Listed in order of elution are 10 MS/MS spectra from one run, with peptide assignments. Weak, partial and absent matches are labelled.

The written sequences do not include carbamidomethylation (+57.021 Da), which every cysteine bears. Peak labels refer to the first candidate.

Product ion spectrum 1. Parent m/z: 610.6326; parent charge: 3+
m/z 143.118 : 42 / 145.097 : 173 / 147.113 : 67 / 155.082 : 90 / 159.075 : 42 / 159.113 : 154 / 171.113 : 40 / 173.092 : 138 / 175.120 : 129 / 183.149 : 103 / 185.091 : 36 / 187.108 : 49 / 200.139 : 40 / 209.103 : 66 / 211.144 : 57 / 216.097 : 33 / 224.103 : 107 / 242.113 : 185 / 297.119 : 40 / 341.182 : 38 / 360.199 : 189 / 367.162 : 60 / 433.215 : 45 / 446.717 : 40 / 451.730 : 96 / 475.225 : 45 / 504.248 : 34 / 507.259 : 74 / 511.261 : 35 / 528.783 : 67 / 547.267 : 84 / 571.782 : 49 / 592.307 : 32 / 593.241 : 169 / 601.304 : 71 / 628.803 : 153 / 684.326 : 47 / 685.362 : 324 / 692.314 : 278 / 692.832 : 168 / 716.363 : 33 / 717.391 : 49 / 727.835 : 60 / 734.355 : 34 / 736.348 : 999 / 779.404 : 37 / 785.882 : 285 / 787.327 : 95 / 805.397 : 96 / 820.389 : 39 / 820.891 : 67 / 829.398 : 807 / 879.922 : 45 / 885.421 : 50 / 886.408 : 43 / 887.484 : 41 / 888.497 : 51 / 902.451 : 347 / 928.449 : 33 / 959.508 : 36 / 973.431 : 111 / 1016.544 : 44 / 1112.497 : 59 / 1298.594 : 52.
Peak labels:
y1 175.120
y4 433.215
y5 593.241
y6 692.314
y7 805.397
y8 902.451
y8^2+ 451.730
y11^2+ 601.304
b2 209.103
b8 928.449
y8-17 885.421
b9-18^2+ 504.248
b13-17^2+ 734.355
Hits:
#1 HAEKYPTTPIVCSGNR, fairly confident, 90%
Monoisotopic mass: 1828.8890 Da
Precursor error: -7.1 ppm
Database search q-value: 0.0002

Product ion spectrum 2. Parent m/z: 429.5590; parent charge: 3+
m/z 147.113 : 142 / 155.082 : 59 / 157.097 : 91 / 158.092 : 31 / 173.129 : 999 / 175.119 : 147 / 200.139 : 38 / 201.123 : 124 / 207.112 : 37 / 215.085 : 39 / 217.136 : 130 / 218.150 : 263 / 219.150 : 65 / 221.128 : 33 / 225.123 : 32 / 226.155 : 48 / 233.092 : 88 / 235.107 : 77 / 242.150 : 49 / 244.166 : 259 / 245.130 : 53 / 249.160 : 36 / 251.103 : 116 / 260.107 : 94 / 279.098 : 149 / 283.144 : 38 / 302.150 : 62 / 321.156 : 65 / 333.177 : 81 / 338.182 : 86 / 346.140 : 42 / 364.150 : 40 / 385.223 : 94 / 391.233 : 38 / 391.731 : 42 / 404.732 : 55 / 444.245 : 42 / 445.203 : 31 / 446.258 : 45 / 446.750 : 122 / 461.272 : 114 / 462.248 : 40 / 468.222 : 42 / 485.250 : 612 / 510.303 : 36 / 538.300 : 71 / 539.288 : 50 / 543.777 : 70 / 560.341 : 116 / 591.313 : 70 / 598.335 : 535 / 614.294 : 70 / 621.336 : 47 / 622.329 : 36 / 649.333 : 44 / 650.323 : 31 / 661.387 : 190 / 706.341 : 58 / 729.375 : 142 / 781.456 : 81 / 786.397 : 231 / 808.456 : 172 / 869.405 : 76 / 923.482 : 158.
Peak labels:
y1 147.113
y2 218.150
y3 333.177
y4 461.272
y5 560.341
y6 661.387
y7 808.456
y7^2+ 404.732
y8 923.482
y8^2+ 462.248
y9^2+ 543.777
b2 201.123
y2-18 200.139
y4-17 444.245
y10-18^2+ 591.313
a2 173.129
DFT-18 internal 346.140
DFT internal 364.150
Hits:
#1 SLYDFTVKDAK, confident, 99%
Monoisotopic mass: 1285.6554 Da
Precursor error: -0.2 ppm
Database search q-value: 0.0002
Apparently also in the isolation window: AGMIFYR (2+), giving y1 175.119, b3 260.107, y2 338.182, y3 485.250, y4 598.335, y5 729.375, y6 786.397

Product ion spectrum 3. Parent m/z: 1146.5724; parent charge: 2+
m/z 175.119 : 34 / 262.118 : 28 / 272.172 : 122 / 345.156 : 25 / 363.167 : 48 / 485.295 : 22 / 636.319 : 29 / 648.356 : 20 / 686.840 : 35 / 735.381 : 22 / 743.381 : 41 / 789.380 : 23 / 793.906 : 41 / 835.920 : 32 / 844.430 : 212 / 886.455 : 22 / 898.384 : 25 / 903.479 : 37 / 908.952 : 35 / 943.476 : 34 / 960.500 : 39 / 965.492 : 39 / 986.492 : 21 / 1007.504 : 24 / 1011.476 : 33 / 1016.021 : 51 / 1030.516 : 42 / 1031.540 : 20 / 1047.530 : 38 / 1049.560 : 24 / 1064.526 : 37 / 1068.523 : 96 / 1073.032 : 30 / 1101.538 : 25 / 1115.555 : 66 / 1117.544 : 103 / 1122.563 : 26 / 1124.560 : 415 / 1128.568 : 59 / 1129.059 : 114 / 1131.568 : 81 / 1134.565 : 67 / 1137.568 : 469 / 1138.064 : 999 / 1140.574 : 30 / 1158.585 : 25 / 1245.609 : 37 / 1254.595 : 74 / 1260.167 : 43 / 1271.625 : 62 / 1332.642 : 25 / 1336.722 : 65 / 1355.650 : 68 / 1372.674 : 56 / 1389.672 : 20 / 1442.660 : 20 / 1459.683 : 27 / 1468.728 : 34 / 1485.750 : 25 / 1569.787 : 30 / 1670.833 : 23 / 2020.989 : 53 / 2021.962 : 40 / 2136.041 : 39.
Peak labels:
y1 175.119
y2 272.172
y4 485.295
y5 648.356
y8 903.479
y9 960.500
y10 1047.530
y11 1134.565
y12 1271.625
y12^2+ 636.319
y13 1372.674
y13^2+ 686.840
y14 1485.750
y14^2+ 743.381
y15^2+ 793.906
y16^2+ 844.430
y17^2+ 908.952
y18^2+ 965.492
y19^2+ 1016.021
y20^2+ 1073.032
b2 262.118
b3 363.167
b10 1158.585
b11 1245.609
b12 1332.642
b13 1389.672
b19 2020.989
y8-17 886.455
y9-17 943.476
y10-17 1030.516
y11-17 1117.544
y12-17 1254.595
y13-17 1355.650
y15-17 1569.787
y16-17 1670.833
y16-17^2+ 835.920
y19-17^2+ 1007.504
y20-17^2+ 1064.526
b3-18 345.156
b7-18 789.380
b10-18 1140.574
parent-18^2+ 1137.568
parent-17^2+ 1138.064
Hits:
#1 FNTLETTLTHSSGPASYGRPR, confident, 99%
Monoisotopic mass: 2291.1295 Da
Precursor error: +0.3 ppm
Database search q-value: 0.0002

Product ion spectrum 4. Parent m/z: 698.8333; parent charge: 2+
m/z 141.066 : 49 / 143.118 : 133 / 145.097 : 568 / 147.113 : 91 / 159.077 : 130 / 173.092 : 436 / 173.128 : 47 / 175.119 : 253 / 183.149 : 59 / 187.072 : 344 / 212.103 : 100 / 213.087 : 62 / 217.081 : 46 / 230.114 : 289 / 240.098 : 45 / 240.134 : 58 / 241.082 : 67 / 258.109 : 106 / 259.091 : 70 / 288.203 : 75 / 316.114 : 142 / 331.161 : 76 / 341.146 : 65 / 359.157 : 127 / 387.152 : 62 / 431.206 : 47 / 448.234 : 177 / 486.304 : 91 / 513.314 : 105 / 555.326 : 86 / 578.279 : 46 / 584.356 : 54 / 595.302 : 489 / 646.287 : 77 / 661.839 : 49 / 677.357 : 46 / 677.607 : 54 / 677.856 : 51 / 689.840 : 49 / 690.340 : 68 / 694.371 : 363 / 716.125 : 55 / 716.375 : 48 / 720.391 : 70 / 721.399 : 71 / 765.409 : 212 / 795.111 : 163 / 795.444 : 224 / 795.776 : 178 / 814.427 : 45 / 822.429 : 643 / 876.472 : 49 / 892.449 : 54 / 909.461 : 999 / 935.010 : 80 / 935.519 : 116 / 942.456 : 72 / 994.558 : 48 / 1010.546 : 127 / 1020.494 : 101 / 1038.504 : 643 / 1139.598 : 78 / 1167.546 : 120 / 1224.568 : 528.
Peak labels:
y1 175.119
y2 288.203
y3 448.234
y4 595.302
y5 694.371
y6 765.409
y7 822.429
y8 909.461
y9 1038.504
y10 1167.546
y11 1224.568
b2 173.092
b3 230.114
b4 359.157
y3-17 431.206
y4-17 578.279
y9-18 1020.494
b3-18 212.103
b4-18 341.146
a2 145.097
a4 331.161
GE-28 internal 159.077
GE internal 187.072
ES internal 217.081
AGE-18 internal 240.098
EE-18 internal 241.082
AGE internal 258.109
EE internal 259.091
GEE internal 316.114
AGEE internal 387.152
Hits:
#1 TAGEESGAVFCIR, confident, 99%
Monoisotopic mass: 1395.6453 Da
Precursor error: +4.9 ppm
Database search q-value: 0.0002

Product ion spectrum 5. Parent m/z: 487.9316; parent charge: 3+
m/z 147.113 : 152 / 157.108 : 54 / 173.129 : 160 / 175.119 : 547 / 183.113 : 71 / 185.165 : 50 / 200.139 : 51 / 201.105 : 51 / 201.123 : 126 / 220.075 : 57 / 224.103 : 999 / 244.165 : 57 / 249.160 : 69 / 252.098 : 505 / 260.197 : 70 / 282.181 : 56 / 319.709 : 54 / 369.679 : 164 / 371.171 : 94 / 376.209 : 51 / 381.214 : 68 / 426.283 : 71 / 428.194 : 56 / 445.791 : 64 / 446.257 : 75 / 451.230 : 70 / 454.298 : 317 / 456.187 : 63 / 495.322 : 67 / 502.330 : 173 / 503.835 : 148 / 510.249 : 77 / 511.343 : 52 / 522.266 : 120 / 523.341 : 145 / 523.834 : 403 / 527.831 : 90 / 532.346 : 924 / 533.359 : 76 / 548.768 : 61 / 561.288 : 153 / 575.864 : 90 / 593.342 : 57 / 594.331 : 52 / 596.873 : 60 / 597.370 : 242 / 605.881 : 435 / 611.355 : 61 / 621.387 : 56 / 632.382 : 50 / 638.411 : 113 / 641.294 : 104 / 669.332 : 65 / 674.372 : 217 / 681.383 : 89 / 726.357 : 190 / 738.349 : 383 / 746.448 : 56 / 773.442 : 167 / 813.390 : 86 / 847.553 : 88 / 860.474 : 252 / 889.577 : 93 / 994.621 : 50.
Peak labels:
y1 147.113
y3 381.214
y5 641.294
y6 738.349
y6^2+ 369.679
b6 611.355
b6-18 593.342
b6-17 594.331
Hits:
#1 QKAPVSLPMESFK, fairly confident, 90%
Monoisotopic mass: 1460.7697 Da
Precursor error: +2.2 ppm
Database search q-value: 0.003
From protein: Aminoaldehyde dehydrogenase ALDH10A8, chloroplastic (ALDH10A8, Q9S795)
Organism: Arabidopsis thaliana

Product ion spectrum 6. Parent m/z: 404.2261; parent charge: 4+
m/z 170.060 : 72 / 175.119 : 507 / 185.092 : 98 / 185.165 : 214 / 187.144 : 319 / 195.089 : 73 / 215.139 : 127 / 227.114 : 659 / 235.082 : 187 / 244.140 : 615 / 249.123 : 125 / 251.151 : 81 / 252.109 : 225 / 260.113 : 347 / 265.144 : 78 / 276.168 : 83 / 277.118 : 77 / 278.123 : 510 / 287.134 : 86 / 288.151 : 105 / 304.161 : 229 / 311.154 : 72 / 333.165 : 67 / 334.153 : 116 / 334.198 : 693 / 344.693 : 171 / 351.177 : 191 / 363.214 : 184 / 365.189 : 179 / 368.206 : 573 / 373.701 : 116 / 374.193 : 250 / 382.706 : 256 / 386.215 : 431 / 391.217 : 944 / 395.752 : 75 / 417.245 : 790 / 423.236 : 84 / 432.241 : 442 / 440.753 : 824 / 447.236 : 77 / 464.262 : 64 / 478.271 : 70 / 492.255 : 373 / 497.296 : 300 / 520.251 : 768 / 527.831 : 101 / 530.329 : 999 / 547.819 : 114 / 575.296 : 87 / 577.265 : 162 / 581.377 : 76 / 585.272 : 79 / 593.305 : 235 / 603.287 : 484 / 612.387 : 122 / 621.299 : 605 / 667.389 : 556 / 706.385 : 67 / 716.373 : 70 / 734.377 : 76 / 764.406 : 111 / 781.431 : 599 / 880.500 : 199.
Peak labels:
y1 175.119
y2 304.161
y3 417.245
y4 530.329
y5 667.389
y5^2+ 334.198
y6 781.431
y6^2+ 391.217
y7 880.500
y7^2+ 440.753
y8^2+ 497.296
y9^2+ 547.819
b2 244.140
b4 520.251
b5 621.299
b5^2+ 311.154
b6 734.377
y2-17 287.134
y6-17 764.406
y6-17^2+ 382.706
y7-17^2+ 432.241
b2-17 227.114
b5-18 603.287
b6-18 716.373
a3 363.214
a4 492.255
a5 593.305
a6 706.385
TL-28 internal 187.144
TL internal 215.139
FE-28 internal 249.123
HL internal 251.151
NH internal 252.109
FE internal 277.118
VNH internal 351.177
LVNH internal 464.262
Hits:
#1 SRFETLVNHLIER, confident, 99%
Monoisotopic mass: 1612.8685 Da
Precursor error: +4.2 ppm
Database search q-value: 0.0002

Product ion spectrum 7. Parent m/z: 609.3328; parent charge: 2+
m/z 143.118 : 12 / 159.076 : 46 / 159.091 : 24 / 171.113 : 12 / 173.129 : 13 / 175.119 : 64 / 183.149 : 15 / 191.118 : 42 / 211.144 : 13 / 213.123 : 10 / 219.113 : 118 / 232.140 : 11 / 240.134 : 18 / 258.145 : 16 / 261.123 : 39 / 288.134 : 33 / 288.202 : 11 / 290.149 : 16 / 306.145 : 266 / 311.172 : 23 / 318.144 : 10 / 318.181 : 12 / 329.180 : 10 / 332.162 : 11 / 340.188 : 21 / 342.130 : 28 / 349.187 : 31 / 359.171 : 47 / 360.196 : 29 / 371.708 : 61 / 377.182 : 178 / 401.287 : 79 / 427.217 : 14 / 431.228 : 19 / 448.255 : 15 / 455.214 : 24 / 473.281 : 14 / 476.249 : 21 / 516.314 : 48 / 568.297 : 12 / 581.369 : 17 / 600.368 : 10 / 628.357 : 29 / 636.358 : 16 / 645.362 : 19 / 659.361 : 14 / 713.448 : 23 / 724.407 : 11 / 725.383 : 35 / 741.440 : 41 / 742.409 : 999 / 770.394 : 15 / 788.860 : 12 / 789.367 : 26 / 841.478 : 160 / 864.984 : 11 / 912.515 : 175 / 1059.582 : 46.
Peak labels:
y1 175.119
y2 288.202
y3 401.287
y4 516.314
y5 645.362
y6 742.409
y6^2+ 371.708
y7 841.478
y8 912.515
y9 1059.582
b2 159.076
b3 306.145
b4 377.182
b5 476.249
y6-17 725.383
b3-18 288.134
b4-18 359.171
a4 349.187
a5 448.255
AV-28 internal 143.118
AV internal 171.113
AF-28 internal 191.118
AF internal 219.113
AFA internal 290.149
FAV internal 318.181
PED internal 342.130
PEDI internal 455.214
PEDIL internal 568.297
Hits:
#1 SAFAVPEDILR, confident, 99%
Monoisotopic mass: 1216.6452 Da
Precursor error: +4.8 ppm
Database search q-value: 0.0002

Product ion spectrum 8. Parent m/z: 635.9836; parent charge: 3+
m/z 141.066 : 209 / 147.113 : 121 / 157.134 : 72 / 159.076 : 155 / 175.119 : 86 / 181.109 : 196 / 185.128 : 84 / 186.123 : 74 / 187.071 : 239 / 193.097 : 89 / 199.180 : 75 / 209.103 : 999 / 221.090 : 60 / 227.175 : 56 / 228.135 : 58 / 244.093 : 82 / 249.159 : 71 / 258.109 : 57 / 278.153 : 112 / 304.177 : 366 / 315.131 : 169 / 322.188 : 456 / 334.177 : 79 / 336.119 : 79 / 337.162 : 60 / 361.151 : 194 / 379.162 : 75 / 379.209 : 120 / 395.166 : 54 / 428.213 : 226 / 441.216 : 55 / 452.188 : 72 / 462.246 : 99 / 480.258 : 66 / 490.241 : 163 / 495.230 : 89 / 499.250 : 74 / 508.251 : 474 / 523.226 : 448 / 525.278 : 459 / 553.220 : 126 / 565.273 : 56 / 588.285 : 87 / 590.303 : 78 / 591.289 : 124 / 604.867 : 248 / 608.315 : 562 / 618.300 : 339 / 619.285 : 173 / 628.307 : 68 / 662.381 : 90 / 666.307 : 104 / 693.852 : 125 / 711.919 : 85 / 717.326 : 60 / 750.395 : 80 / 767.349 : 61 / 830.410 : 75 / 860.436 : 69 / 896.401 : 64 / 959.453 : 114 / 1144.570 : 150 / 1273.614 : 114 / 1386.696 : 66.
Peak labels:
y1 147.113
y2 278.153
y3 441.216
y4 588.285
y5 717.326
y6 830.410
y7 959.453
y9 1144.570
y10 1273.614
y11 1386.696
y11^2+ 693.852
y12^2+ 750.395
y14^2+ 860.436
b2 187.071
b3 244.093
y10-18^2+ 628.307
a2 159.076
Hits:
#1 ADGYILEGKELEFYMK, confident, 99%
Monoisotopic mass: 1904.9230 Da
Precursor error: +3.1 ppm
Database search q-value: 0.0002

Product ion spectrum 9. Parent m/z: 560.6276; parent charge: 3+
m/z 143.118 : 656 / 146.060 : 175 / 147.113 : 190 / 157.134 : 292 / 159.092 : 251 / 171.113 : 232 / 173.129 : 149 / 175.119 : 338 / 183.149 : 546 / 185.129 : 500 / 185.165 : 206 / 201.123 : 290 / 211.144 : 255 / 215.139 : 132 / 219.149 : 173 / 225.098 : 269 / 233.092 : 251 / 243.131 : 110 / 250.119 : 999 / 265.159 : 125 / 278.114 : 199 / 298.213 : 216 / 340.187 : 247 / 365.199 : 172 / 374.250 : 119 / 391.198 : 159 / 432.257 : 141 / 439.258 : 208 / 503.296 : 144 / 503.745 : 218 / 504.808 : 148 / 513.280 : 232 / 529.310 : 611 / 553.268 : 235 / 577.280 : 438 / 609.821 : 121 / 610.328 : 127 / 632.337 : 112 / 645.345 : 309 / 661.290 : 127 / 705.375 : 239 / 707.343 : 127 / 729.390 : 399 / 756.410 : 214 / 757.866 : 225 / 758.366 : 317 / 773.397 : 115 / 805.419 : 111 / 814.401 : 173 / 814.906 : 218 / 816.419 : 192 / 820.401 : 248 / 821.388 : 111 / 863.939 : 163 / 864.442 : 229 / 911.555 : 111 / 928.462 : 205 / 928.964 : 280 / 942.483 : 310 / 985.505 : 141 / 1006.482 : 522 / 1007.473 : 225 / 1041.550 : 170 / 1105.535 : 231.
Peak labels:
y1 147.113
y4 577.280
y5 705.375
y6 820.401
y7 1006.482
y7^2+ 503.745
y9^2+ 609.821
y10^2+ 645.345
b2 278.114
b3 391.198
y4-64 513.280
y7-64 942.483
y8-64 1041.550
a2 250.119
LAI internal 298.213
immonium W 159.092
y9^2+ isotope 610.328
Hits:
#1 NYLAIVWDKPWM[Oxidation]K, confident, 98%
Monoisotopic mass: 1678.8541 Da
Precursor error: +4.1 ppm
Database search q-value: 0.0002

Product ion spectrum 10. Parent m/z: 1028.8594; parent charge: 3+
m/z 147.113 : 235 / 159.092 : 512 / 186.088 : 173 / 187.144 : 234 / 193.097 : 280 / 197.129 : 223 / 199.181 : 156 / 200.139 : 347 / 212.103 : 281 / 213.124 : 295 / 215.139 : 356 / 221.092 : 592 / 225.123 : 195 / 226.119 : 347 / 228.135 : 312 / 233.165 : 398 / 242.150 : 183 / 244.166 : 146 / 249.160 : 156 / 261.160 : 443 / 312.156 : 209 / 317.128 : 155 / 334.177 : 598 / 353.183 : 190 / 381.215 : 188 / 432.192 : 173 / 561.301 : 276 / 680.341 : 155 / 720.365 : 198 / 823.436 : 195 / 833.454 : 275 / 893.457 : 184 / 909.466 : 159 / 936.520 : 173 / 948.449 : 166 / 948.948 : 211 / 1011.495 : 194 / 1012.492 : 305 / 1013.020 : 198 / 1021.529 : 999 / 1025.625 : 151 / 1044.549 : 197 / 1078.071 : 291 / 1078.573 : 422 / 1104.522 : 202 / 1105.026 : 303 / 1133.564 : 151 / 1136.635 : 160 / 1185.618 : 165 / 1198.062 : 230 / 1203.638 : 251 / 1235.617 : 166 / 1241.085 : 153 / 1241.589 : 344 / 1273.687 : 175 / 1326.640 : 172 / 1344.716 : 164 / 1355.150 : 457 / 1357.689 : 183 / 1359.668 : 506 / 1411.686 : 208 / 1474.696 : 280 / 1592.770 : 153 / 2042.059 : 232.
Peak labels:
y1 147.113
y9 1133.564
y11 1359.668
y11^2+ 680.341
y12 1474.696
y24^2+ 1357.689
b11 1203.638
b2-18 225.123
b3-18 353.183
b11-18 1185.618
b19-17^2+ 1011.495
a2 215.139
Hits:
#1 ELQPSLEGHVLPNPVDPESYMVMLVYK, tentative, 60%
Apparently also in the isolation window: GYLYSGGMVLPQWTANAHTVLYVTGGQAK (3+), giving b2 221.092, b3 334.177, y6 561.301, y8 823.436, y9 936.520, y11 1136.635, y12 1273.687, y19 2042.059

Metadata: Sampled organism(s): Arabidopsis thaliana. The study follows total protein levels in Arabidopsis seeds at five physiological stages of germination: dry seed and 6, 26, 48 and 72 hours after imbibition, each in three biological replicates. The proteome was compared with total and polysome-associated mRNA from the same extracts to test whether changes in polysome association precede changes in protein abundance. Experimental condition: strain: Columbia-0; material: germinating seeds; genotype: wild type; extract: total protein, chloroform/methanol precipitation, tryptic digest. Protease: trypsin. Tandem mass spectra were obtained on Q Exactive HF by means of HCD fragmentation.